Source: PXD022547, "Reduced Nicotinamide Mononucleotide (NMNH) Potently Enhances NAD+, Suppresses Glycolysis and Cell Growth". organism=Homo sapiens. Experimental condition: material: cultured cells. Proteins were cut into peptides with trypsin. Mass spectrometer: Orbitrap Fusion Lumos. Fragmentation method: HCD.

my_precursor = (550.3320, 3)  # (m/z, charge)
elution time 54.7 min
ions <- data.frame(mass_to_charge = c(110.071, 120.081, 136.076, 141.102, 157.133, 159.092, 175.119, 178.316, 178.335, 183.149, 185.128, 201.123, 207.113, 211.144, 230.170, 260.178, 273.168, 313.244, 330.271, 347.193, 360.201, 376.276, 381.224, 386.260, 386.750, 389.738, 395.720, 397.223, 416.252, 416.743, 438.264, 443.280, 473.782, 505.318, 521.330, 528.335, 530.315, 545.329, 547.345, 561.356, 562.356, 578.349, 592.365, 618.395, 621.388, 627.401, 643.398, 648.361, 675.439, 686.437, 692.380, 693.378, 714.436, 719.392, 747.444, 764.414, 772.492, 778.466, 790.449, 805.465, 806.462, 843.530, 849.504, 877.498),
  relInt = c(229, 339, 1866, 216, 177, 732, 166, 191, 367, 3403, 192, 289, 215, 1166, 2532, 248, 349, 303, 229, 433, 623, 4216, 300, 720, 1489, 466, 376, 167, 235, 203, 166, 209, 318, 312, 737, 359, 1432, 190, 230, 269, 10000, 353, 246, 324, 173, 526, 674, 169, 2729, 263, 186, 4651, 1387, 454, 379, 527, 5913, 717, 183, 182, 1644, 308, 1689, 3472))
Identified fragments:
ion	m/z
y1 +K[+229.1629]	376.276
y2 +W	562.356
y3 +L	675.439
y4 +P	772.492
y4++	386.750
y5 +A	843.530
b2 +YK[+229.1629]	521.330
b3 +G	578.349
b4 +D	693.378
b4++	347.193
b5 +L	806.462
b6 +A	877.498
y2-NH3	545.329
y2-NH3++	273.168
a5	778.466
a6	849.504
int. LA-CO	157.133
int. PL-CO	183.149
int. LA	185.128
int. PL	211.144
int. PLW	397.223
int. K[+229.1629]GD	530.315
int. K[+229.1629]GDL	643.398
imm Y	136.076
imm W	159.092
cleaved tag	230.170
Likeliest peptide: YK[+229.1629]GDLAPLWK[+229.1629] [99%]
Mods: a TMT 6/10/11-plex tag on K2 and a TMT 6/10/11-plex tag on K10
Chemical formula: C74[13C]8H127N15[15N]2O18
Theoretical neutral mass: 1647.9754 Da
Precursor error: -0.7 ppm
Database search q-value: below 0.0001
From protein: Regulator of nonsense transcripts 1 (UPF1, Q92900)
Protein's organism: Homo sapiens
Residues whose order the peaks leave open: Y1-K2